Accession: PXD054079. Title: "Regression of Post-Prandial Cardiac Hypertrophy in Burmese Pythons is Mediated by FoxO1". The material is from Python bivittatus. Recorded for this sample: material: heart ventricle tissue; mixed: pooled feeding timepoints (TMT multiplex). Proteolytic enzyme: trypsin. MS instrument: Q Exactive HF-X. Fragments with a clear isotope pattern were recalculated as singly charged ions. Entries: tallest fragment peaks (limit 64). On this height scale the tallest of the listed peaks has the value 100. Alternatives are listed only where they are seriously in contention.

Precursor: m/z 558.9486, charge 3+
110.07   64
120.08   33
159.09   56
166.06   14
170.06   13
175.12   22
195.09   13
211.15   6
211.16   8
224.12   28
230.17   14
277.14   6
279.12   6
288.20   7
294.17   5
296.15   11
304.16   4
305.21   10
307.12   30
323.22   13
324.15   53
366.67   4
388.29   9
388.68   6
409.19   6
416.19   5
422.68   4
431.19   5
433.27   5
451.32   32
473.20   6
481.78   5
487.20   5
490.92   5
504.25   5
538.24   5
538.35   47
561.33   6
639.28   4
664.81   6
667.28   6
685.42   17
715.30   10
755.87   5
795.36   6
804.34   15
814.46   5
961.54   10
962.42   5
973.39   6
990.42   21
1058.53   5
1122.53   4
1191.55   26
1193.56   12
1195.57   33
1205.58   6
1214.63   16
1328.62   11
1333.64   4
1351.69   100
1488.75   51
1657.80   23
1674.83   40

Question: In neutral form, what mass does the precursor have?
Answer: In daltons, 1673.824, from (m/z − 1.00728) × 3.

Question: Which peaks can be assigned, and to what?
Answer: y1 +K[+304.2071] 451.32; y2 +S 538.35; y3 +F 685.42; y4 +E 814.46; y6 +DE 1058.53; y7 +R 1214.63; y8 +H 1351.69; y9 +H 1488.75; b2 +WH 324.15; b5++ +HRD 366.67; b6++ +E 431.19; b7 +E 990.42; b5-NH3 715.30; b6-NH3++ 422.68; b7-NH3 973.39; b7-NH3++ 487.20; a2 296.15; a7 962.42; prec 1674.83; HR internal 294.17; HRD internal 409.19; HRDE internal 538.24; immonium H 110.07; immonium F 120.08; immonium W 159.09; whole tag 305.21

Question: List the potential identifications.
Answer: WHHRDEEFSK[+304.2071]
Probability: 99%
Next best: none close